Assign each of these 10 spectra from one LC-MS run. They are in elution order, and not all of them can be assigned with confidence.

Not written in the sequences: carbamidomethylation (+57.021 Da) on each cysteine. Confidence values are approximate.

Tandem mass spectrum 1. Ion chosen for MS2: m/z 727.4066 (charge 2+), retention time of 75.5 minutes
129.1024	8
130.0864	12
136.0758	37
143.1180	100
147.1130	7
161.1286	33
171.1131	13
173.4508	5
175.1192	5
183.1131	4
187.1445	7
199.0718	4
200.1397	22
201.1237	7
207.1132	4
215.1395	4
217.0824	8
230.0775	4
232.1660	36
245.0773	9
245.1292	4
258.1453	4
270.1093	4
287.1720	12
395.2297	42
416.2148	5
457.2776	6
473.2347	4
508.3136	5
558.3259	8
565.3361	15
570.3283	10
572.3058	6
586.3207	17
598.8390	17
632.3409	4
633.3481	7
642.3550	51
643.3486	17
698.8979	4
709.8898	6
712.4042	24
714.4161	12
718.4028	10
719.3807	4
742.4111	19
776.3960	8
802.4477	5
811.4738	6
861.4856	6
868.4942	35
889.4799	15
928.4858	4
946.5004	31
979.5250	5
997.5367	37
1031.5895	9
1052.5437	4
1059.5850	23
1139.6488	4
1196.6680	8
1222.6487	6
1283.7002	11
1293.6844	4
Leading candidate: no confident match

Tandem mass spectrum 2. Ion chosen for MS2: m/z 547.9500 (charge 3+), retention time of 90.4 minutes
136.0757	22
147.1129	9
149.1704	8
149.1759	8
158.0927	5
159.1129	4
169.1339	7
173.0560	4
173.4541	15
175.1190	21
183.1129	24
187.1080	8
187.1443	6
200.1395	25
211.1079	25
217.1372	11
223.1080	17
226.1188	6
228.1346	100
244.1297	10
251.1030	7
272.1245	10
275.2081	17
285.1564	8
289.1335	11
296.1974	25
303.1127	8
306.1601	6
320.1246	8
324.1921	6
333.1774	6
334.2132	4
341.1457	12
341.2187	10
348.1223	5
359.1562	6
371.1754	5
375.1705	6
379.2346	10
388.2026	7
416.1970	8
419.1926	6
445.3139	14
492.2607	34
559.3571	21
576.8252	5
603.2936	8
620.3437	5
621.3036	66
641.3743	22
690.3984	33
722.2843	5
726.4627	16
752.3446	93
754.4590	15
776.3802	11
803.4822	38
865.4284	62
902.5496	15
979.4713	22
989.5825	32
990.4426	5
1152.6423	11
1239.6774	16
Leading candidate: MN[Deamidated]GVSYSVLMNGLKK
Probability correct: 90%
Peak identities:
y1 147.1129
y2 275.2081
y4 445.3139
y5 559.3571
y6 690.3984
y7 803.4822
y8 902.5496
y9 989.5825
y10 1152.6423
y10(2+) 576.8252
y11 1239.6774
y11(2+) 620.3437
b7-H2O 722.2843
int(GVS-H2O) 226.1188
int(GVS) 244.1297
int(N[Deamidated]GV) 272.1245
int(NGL) 285.1564
int(MNG) 303.1127
int(N[Deamidated]GVS) 359.1562
int(LMNG) 416.1970
imm. Y 136.0757

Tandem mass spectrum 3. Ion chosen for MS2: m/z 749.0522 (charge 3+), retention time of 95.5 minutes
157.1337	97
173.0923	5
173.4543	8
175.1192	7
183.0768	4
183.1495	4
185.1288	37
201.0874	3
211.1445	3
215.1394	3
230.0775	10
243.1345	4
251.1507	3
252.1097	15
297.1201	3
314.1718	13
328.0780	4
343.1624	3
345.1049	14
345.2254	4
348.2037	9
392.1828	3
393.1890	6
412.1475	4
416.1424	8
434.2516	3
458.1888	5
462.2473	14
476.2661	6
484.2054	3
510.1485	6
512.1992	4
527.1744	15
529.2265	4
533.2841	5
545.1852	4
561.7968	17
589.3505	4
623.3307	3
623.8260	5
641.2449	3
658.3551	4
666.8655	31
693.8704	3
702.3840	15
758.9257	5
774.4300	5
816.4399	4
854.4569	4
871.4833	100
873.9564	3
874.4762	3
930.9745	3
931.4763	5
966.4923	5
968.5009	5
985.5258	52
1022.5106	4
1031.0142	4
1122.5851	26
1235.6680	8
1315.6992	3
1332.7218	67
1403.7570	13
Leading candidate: AIEANN[Deamidated]DLAPLHNPANLMGIR
Probability correct: 90%
Alternative assignments: AIEAN[Deamidated]NDLAPLHNPANLMGIR [10%]
Peak identities for the leading candidate:
y1 175.1192
y3 345.2254
y4 476.2661
y5 589.3505
y7 774.4300
y8 871.4833
y9 985.5258
y10 1122.5851
y10(2+) 561.7968
y11 1235.6680
y12 1332.7218
y12(2+) 666.8655
y13 1403.7570
y13(2+) 702.3840
y14(2+) 758.9257
y15(2+) 816.4399
y16(2+) 873.9564
y17(2+) 930.9745
y18(2+) 966.4923
y19(2+) 1031.0142
b2 185.1288
b3 314.1718
y8-NH3 854.4569
y9-NH3 968.5009
y12-NH3 1315.6992
y12-NH3(2+) 658.3551
y13-NH3(2+) 693.8704
y19-NH3(2+) 1022.5106
a2 157.1337
int(EA-CO) 173.0923
int(EA-H2O) 183.0768
int(PL-CO) 183.1495
int(EA) 201.0874
int(PL) 211.1445
int(IE-CO) 215.1394
int(NN[Deamidated]) 230.0775
int(IE) 243.1345
int(LH) 251.1507
int(HN) 252.1097
int(NN[Deamidated]D) 345.1049
int(PLH) 348.2037
int(ANN[Deamidated]D) 416.1424
int(NN[Deamidated]DL) 458.1888
int(PLHN) 462.2473
y17(2+)+i 931.4763

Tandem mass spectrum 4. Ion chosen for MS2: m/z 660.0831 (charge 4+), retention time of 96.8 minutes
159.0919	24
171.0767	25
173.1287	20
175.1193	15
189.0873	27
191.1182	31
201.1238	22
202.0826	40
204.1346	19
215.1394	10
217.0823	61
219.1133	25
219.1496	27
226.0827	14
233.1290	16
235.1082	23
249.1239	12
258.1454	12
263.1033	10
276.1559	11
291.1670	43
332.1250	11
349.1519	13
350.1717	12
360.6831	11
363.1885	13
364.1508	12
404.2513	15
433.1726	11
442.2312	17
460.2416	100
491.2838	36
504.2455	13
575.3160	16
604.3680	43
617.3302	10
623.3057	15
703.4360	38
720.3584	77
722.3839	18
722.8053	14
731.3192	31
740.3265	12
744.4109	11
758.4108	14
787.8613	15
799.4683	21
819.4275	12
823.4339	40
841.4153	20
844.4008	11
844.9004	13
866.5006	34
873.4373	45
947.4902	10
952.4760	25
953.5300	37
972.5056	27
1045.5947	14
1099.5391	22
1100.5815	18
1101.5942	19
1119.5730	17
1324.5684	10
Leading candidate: ENNN[Deamidated]NRQWGVEHILIVPYPSEK
Probability correct: 25%
Alternative assignments: ENN[Deamidated]NNRQWGVEHILIVPYPSEK [25%]; ENNNN[Deamidated]RQWGVEHILIVPYPSEK [25%]; ENNNNRQ[Deamidated]WGVEHILIVPYPSEK [5%]
Peak identities for the leading candidate:
y2 276.1559
y3 363.1885
y4 460.2416
y5 623.3057
y6 720.3584
y6(2+) 360.6831
y7 819.4275
y9 1045.5947
y18(3+) 722.3839
b12(2+) 740.3265
y2-H2O 258.1454
y4-H2O 442.2312
b2-H2O 226.0827
b11-H2O 1324.5684
b12-H2O(2+) 731.3192
b13-H2O(2+) 787.8613
b14-H2O(2+) 844.4008
b14-NH3(2+) 844.9004
imm. W 159.0919

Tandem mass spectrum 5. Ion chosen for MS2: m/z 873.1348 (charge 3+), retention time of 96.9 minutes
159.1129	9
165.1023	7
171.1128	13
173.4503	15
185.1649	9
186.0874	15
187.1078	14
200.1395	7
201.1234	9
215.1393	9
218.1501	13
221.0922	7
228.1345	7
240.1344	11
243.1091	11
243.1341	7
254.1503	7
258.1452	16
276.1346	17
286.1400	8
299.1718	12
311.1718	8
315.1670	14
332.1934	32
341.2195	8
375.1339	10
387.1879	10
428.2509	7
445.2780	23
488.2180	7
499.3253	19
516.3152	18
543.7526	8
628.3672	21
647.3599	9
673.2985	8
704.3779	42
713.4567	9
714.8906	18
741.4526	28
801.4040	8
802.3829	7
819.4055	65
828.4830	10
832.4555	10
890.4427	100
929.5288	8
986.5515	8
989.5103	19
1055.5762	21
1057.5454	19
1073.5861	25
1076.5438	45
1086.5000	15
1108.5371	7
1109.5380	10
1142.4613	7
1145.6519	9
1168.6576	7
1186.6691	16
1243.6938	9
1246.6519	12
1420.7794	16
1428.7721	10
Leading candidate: KLSGIEISTGSLGQGLSVAN[Deamidated]GMALNAK
Probability correct: 99%
Peak identities:
y2 218.1501
y3 332.1934
y4 445.2780
y5 516.3152
y6 647.3599
y7 704.3779
y8 819.4055
y9 890.4427
y10 989.5103
y11 1076.5438
y13 1246.6519
b5 499.3253
b6 628.3672
b7 741.4526
b8 828.4830
b9 929.5288
b10 986.5515
b11 1073.5861
b12 1186.6691
b13 1243.6938
b15 1428.7721
b15(2+) 714.8906
y2-H2O 200.1395
y2-NH3 201.1234
y3-NH3 315.1670
y4-NH3 428.2509
y8-NH3 802.3829
b11-H2O 1055.5762
b12-H2O 1168.6576
a7 713.4567
int(SV-CO) 159.1129
int(GI) 171.1128
int(GQ) 186.0874
int(SV) 187.1078
int(IE-CO) 215.1393
int(LN) 228.1345
int(LSG-H2O) 240.1344
int(GQG) 243.1091
int(IE) 243.1341
int(LSG) 258.1452
int(VAN[Deamidated]) 286.1400
int(LGQ) 299.1718
int(AN[Deamidated]GM) 375.1339
int(SGIE) 387.1879

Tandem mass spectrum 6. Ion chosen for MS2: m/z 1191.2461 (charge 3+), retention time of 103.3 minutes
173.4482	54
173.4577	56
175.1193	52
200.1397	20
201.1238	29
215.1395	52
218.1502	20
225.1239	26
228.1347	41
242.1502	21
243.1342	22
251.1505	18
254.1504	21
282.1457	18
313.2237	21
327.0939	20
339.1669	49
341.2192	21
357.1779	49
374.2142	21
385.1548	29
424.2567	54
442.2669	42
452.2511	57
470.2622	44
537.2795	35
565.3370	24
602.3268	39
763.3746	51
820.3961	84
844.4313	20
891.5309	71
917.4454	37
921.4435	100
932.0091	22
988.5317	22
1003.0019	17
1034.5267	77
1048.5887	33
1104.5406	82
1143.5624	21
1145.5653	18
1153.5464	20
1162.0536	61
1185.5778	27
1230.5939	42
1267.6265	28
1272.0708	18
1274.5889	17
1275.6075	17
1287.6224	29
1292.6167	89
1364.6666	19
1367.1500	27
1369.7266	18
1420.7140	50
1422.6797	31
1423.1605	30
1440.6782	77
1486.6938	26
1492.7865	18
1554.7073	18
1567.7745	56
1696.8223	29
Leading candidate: ELGGILQQCIHN[Deamidated]GFGLHEFKEELTGPEYAQR
Probability correct: 98%
Peak identities:
y1 175.1193
y3 374.2142
y4 537.2795
y6 763.3746
y7 820.3961
y8 921.4435
y9 1034.5267
y11 1292.6167
y12 1420.7140
y13 1567.7745
y14 1696.8223
y15(2+) 917.4454
y19(2+) 1104.5406
y20(2+) 1162.0536
y21(2+) 1230.5939
y23(2+) 1367.1500
b2 243.1342
b4 357.1779
b5 470.2622
b12 1364.6666
y10-H2O 1145.5653
y20-NH3(2+) 1153.5464
y25-NH3(2+) 1486.6938
b2-H2O 225.1239
b3-H2O 282.1457
b4-H2O 339.1669
b5-H2O 452.2511
b6-H2O 565.3370
a2 215.1395
a5 442.2669
parent-NH3(3+) 1185.5778
int(LGG) 228.1347
int(LQ) 242.1502
int(IH) 251.1505
int(LGGI) 341.2192

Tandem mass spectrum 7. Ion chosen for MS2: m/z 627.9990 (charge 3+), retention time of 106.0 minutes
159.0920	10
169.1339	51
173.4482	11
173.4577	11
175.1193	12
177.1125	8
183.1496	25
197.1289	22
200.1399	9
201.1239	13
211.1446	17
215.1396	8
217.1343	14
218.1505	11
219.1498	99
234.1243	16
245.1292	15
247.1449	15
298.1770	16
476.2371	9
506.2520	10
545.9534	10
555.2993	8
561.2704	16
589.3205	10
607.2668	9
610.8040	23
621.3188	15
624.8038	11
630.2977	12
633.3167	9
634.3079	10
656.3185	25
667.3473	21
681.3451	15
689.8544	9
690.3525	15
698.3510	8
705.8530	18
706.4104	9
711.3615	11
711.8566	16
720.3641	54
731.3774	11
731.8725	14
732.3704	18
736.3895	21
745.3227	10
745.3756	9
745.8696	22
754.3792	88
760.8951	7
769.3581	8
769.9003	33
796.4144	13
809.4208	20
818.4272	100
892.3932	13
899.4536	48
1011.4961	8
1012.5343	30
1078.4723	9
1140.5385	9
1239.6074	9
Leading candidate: unassigned

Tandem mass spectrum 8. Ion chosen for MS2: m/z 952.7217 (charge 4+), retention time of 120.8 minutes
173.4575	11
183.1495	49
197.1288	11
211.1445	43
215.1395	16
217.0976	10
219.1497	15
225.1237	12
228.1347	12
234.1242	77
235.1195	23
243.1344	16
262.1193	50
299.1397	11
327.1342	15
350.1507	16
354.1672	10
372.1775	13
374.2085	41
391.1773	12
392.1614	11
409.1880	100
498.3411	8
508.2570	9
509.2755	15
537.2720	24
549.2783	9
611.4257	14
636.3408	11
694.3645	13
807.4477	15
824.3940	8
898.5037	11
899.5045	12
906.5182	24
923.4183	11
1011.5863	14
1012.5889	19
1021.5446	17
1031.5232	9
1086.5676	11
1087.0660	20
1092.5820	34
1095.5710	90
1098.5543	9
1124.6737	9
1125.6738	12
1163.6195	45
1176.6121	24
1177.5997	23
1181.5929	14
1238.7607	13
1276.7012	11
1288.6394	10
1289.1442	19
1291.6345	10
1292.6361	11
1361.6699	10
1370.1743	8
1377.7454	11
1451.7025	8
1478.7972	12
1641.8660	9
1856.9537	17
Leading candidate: NFFVSTPIYYVN[Deamidated]GDPHVGSAYTTIAADVINRYNK
Probability correct: 90%
Peak identities:
y5 694.3645
y6 807.4477
y7 906.5182
y8 1021.5446
y9 1092.5820
y10 1163.6195
y11 1276.7012
y12 1377.7454
y13 1478.7972
y14 1641.8660
y17 1856.9537
y20(2+) 1095.5710
y22(2+) 1181.5929
y24(2+) 1288.6394
y25(2+) 1370.1743
b2 262.1193
b3 409.1880
b4 508.2570
y20-H2O(2+) 1086.5676
y20-NH3(2+) 1087.0660
y25-NH3(2+) 1361.6699
b3-H2O 391.1773
b3-NH3 392.1614
a2 234.1242
int(PI-CO) 183.1495
int(TI-H2O) 197.1288
int(PI) 211.1445
int(TI) 215.1395
int(IN) 228.1347
int(PH) 235.1195
int(YY-CO) 299.1397
int(YY) 327.1342
int(PIY) 374.2085
int(PIYY) 537.2720
int(PHVGSA) 549.2783
int(PIYYV) 636.3408
y24(2+)+i 1289.1442

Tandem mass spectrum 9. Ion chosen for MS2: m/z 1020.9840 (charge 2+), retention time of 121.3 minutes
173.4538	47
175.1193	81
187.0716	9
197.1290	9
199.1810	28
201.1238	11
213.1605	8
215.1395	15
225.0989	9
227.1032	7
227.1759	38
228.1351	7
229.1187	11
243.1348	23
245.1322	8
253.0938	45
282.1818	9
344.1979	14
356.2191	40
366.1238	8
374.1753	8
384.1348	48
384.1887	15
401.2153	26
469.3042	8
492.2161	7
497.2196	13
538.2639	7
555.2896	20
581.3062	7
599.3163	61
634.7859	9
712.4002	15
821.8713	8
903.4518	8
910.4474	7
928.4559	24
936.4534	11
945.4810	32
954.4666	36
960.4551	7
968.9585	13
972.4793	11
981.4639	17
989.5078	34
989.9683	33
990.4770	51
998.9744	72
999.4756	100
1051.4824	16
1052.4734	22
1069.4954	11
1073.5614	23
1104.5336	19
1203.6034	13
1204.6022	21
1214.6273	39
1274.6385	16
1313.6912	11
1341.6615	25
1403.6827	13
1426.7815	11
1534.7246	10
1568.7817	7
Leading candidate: ILELMEAVDNYIPTPER and a calcium ion in place of two protons (+37.947 Da), position not fixed by the fragments
Probability correct: 90%
Peak identities:
y1 175.1193
y3 401.2153
y5 599.3163
y6 712.4002
y8 989.5078
y9 1104.5336
y10 1203.6034
y11 1274.6385
y12 1403.6827
y13 1534.7246
b2 227.1759
b9 1052.4734
y3-NH3 384.1887
y5-H2O 581.3062
y8-NH3 972.4793
a2 199.1810
int(LME) 374.1753

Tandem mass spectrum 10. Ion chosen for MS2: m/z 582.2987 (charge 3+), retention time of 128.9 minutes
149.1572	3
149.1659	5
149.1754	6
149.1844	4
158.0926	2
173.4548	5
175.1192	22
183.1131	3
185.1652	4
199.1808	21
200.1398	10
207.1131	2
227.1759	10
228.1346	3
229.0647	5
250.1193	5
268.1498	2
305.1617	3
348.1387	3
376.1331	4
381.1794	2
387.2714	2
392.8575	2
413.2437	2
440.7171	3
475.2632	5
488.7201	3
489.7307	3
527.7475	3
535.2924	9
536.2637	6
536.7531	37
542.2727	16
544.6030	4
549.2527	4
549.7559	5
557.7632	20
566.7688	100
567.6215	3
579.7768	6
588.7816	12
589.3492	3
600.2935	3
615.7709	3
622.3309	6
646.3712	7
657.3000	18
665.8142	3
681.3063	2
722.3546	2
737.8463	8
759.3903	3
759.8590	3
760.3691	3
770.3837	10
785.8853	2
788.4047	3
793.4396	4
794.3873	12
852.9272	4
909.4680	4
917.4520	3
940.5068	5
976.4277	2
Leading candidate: ILLNDPTFFGAMLVR + a calcium ion in place of two protons (+37.947 Da) (site open)
Probability correct: 90%
Peak identities:
y1 175.1192
y3 387.2714
y5 589.3492
y6 646.3712
y7 793.4396
y8 940.5068
y13(2+) 759.8590
y14(3+) 544.6030
b2 227.1759
y1-NH3 158.0926
a2 199.1808

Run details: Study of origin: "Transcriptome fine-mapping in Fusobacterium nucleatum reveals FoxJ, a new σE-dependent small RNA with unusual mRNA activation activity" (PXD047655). Species: Fusobacterium nucleatum subsp. nucleatum ATCC 23726. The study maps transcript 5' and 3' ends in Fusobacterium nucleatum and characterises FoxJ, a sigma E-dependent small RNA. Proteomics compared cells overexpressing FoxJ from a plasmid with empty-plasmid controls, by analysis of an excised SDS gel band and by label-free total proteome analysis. The sample: strain: ATCC 23726; material: cells; genome: NZ_CP028109.1. The protein sample was treated with trypsin for digestion. Fragmentation: HCD; instrument: Orbitrap Fusion.